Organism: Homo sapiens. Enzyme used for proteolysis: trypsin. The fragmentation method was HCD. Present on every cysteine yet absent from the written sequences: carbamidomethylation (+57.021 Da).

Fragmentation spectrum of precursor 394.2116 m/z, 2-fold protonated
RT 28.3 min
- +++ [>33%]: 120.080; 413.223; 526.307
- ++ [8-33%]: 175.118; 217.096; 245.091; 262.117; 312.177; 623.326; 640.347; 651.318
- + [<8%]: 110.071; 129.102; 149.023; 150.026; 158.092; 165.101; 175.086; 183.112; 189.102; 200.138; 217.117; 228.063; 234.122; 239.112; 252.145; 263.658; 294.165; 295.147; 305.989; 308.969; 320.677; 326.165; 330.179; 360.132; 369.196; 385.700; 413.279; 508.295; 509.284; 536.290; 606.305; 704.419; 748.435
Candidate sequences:
#1 FNITHR, probability 0.98
Molecular formula: C35H54N12O9
Bond coverage: 5 of 5
Observed mass: 786.409 Da
Stretches of unproven order: none
Fragment annotation:
mz,ion
175.118,y1 +R
312.177,y2 +H
413.223,y3 +T
526.307,y4 +I
263.658,y4++
640.347,y5 +N
320.677,y5++
262.117,b2 +FN
158.092,y1-NH3
294.165,y2-H2O
295.147,y2-NH3
508.295,y4-H2O
509.284,y4-NH3
623.326,y5-NH3
245.091,b2-NH3
234.122,a2
385.700,precursor-NH3++
239.112,int TH
110.071,immonium H
120.080,immonium F